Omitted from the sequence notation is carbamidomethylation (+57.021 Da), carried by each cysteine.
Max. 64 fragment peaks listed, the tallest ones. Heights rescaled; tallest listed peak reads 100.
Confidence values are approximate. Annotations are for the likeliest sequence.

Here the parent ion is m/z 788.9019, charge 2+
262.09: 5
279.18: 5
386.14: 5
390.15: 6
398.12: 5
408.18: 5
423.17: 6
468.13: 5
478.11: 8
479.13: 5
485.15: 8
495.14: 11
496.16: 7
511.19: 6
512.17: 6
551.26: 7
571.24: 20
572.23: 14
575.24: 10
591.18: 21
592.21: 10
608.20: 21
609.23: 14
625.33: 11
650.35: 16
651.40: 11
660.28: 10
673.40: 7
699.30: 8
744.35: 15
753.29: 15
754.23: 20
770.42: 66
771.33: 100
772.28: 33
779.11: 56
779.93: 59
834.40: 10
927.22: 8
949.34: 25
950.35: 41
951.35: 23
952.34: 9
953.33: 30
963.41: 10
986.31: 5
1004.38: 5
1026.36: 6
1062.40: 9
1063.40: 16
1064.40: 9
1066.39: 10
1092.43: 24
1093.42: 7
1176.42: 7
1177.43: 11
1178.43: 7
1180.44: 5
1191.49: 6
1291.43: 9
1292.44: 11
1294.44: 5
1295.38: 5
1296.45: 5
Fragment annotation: 779.93 -> p-H2O^2 | 1092.43 -> y10 | 650.35 -> y6 | 834.40 -> y8 | 660.28 -> y12^2 | 963.41 -> y9 | 485.15 -> b4 | 551.26 -> y5 | 1093.42 -> y10 13C | 1191.49 -> y11 | 423.17 -> y4 | 1026.36 -> b9 | 386.14 -> b3 | 468.13 -> b4-NH3 | 279.18 -> y2 | 262.09 -> y2-NH3
Best match: CPQVEEAIVQSGQK[+4.0251]
Assignment confidence: near certain, 99%
Elemental formula: C65H105[2H]4N19O24S | Monoisotopic mass: 1575.7865 Da | Mass error: +1.8 ppm | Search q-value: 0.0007 | Source protein: Guanine nucleotide-binding protein-like 3 (GNL3, Q9BVP2) | Location: 158-171 | Observed mass: 1575.789 Da

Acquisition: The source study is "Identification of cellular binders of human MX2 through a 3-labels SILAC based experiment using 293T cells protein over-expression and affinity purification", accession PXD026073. Sample origin: Homo sapiens. Conditions of this sample: strain: 293T; material: cell lysate; extract: streptavidin affinity purification. For digestion, trypsin was used. Measurements were performed with LTQ Orbitrap Velos as the instrument. Fragments were measured at unit resolution, so match them within 0.5 m/z.